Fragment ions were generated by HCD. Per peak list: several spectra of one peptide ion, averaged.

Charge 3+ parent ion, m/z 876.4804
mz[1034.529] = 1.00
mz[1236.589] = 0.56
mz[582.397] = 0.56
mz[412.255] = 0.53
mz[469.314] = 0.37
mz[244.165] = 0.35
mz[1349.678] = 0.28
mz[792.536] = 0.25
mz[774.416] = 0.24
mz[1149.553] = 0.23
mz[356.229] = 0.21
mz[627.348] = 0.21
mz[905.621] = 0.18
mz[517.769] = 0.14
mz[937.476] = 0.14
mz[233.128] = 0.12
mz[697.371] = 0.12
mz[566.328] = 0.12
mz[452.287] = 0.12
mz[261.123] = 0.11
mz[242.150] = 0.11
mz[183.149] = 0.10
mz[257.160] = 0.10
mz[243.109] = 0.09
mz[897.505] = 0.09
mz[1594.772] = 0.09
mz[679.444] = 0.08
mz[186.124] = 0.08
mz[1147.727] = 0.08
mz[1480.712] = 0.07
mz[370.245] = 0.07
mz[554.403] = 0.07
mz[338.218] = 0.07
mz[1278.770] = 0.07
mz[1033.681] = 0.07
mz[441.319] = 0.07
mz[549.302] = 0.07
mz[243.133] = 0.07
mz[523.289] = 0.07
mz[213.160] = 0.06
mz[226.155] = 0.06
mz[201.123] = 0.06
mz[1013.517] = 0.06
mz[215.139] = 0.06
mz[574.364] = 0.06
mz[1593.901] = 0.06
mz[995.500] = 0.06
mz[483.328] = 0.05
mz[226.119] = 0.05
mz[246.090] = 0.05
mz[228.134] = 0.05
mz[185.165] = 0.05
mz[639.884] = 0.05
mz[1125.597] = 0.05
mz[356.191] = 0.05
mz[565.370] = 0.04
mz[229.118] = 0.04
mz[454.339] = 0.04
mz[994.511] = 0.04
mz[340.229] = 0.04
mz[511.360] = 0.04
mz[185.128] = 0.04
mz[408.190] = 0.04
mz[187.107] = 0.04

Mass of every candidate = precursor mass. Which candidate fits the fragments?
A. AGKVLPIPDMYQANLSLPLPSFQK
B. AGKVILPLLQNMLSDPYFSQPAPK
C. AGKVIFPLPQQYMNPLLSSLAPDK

It's B: AGKVILPLLQNMLSDPYFSQPAPK. How many b and y ions match? 5 for A, 26 for B and 3 for C.

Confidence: confident
Fragment assignments: y2 = 244.165, y4 = 412.255, y6 = 627.348, y7 = 774.416, y8 = 937.476, y9 = 1034.529, y9 2+ = 517.769, y10 = 1149.553, y11 = 1236.589, y12 = 1349.678, y13 = 1480.712, y14 = 1594.772, b3 = 257.160, b4 = 356.229, b5 = 469.314, b6 = 582.397, b7 = 679.444, b7 2+ = 340.229, b8 = 792.536, b9 = 905.621, b10 = 1033.681, b11 = 1147.727, b11 2+ = 574.364, b12 = 1278.770, b12 2+ = 639.884, b15 = 1593.901, y5-NH3 = 523.289, b4-H2O = 338.218, b5-NH3 = 452.287, b5-H2O 2+ = 226.155, b6-NH3 = 565.370, a5 = 441.319, a6 = 554.403, int VI-CO = 185.165, int GK = 186.124, int LS = 201.123, int VI = 213.160, int QP = 226.119, int PY-CO = 233.128, int LQ = 242.150, int QN = 243.109, int NM = 246.090, int PY = 261.123, int LQN = 356.191, int PYF = 408.190, int KVIL = 454.339, int PLLQN = 566.328, int PLLQNM = 697.371